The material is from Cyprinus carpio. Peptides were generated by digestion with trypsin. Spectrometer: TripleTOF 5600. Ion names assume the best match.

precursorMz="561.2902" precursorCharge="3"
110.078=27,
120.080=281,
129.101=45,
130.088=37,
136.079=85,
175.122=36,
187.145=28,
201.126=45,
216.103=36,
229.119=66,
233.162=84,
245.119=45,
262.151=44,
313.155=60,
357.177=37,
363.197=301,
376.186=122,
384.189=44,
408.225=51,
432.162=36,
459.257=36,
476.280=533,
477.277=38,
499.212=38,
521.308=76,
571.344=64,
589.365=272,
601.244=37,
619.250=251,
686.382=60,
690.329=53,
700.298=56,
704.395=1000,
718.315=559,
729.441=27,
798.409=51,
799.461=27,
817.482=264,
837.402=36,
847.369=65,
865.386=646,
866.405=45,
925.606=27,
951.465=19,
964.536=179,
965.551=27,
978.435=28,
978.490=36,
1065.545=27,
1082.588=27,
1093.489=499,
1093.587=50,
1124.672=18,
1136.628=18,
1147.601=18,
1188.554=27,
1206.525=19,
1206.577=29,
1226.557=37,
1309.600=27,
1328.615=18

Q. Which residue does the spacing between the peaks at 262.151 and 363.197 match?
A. The two peaks differ by 101.046; this matches threonine (T), residue mass 101.048.

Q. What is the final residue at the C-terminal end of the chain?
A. R, that is, arginine.

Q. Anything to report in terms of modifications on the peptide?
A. Yes - carbamidomethylation on C5.

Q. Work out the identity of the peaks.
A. 120.080 Imm-F; 175.122 y1; 229.119 internal-ID; 262.151 y2; 363.197 y3; 376.186 internal-FID; 384.189 b4-H2O; 459.257 y4-NH3; 476.280 y4; 589.365 y5; 601.244 b6-H2O; 619.250 b6; 686.382 y6-H2O; 700.298 b7-H2O; 704.395 y6; 718.315 b7; 799.461 y7-H2O; 817.482 y7; 847.369 b8-H2O; 865.386 b8; 964.536 y8; 978.490 b9; 1093.489 b10; 1188.554 b11-H2O; 1206.577 b11

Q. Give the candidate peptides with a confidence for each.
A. KGTDC(cam)GVFIDILTSR
Confidence: almost certain

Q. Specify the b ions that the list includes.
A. b6, b7, b8, b9, b10 and b11.

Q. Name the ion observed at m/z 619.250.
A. mz=619.250; ion=b6; description=the first 6 residues (KGTDCG), charge 1+